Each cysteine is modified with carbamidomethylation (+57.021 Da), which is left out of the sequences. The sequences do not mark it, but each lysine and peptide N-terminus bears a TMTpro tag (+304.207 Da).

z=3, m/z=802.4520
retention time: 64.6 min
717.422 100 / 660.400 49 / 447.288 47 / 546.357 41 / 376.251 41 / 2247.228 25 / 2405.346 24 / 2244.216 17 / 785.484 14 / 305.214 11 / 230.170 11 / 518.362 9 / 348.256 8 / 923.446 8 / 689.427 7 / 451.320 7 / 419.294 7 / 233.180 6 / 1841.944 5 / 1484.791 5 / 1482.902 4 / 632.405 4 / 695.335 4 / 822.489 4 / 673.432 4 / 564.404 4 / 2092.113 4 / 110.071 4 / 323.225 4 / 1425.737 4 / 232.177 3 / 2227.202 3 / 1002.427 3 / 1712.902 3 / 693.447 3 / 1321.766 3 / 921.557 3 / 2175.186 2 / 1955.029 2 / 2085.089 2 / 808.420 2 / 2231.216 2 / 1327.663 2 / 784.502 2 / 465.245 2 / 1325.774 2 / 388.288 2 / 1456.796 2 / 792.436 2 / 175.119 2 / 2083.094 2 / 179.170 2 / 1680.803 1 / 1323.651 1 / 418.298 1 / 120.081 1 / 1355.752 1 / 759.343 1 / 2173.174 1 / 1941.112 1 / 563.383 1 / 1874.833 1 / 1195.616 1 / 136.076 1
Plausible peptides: {"CTELDKEVEELK": "very likely"}
Modifications: only the fixed ones
Calculated mass: 2404.3341 Da
Mass error: +0.0 ppm
Bonds covered: 10 of 11
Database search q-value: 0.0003
Source protein: GRIP and coiled-coil domain-containing protein 2 (Gcc2, D3ZZL9)
Protein positions: 47-58
Protein's organism: Rattus norvegicus
Interpreted peaks:
305.214,tag ion
451.320,y1
465.245,b1
564.404,y2
693.447,y3
695.335,b3
792.436,b8++
808.420,b4
822.489,y4
921.557,y5
923.446,b5
1355.752,b6
1456.796,a7
1482.902,y7
1484.791,b7
1712.902,b9
1841.944,b10
1941.112,y11
1955.029,b11
2405.346,prec

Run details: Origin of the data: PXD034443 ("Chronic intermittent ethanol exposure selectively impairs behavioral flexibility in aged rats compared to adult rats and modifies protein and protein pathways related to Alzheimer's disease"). Source organism: Rattus norvegicus. Sample details: material: hippocampus; time: aged (70 weeks old at start); tmt mix: ethanol gavage and water gavage rats; fraction: 18. Proteolytic enzyme: trypsin. The peptides were measured on Q Exactive HF.